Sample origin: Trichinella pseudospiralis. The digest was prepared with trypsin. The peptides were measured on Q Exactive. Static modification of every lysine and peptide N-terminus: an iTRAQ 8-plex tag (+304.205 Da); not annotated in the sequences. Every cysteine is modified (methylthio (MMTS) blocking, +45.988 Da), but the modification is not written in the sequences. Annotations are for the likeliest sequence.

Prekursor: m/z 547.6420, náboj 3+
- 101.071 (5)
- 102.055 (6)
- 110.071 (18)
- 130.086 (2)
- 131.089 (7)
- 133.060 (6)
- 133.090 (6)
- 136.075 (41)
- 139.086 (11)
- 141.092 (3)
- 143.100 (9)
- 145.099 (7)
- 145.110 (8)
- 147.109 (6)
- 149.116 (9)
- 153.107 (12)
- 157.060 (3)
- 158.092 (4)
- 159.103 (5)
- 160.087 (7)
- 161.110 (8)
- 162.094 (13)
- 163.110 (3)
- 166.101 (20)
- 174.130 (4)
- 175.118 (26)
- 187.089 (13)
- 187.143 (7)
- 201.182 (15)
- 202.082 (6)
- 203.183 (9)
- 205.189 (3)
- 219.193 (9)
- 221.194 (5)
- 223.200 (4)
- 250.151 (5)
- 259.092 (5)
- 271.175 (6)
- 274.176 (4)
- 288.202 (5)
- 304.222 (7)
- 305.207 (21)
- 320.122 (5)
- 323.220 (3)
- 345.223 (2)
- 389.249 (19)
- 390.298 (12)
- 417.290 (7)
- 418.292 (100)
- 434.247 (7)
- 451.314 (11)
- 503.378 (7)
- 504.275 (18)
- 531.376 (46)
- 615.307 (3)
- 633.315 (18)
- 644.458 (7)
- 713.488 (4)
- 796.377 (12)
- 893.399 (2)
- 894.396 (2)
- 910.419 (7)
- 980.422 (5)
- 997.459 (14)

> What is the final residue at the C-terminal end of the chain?
Arginine, symbol R.

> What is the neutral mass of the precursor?
The expression (m/z − 1.00728) × 3 evaluates to 1639.904 Da.

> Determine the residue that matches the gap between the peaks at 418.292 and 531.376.
The two peaks differ by 113.084; this matches leucine or isoleucine (L/I), residue mass 113.084.

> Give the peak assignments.
175.12 y1, 288.20 y2, 389.25 y3, 504.28 y4, 633.32 y5, 796.38 y6, 910.42 y7, 997.46 y8, 418.29 b1, 531.38 b2, 644.46 b3, 158.09 y1-NH3, 271.18 y2-NH3, 615.31 y5-H2O, 893.40 y7-NH3, 980.42 y8-NH3, 713.49 b4-H2O, 390.30 a1, 503.38 a2, 202.08 int. SN, 102.06 imm(E), 136.08 imm(Y), 894.40 y7-NH3 isotope

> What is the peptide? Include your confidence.
LILSNYEDTLR
Estimated confidence: 99%

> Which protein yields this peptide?
Apple domain-containing protein (T4D_4162, A0A0V1FH81), residues 348 to 358; the same sequence is also encoded elsewhere (other genes: 4).

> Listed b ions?
b1, b2 and b3.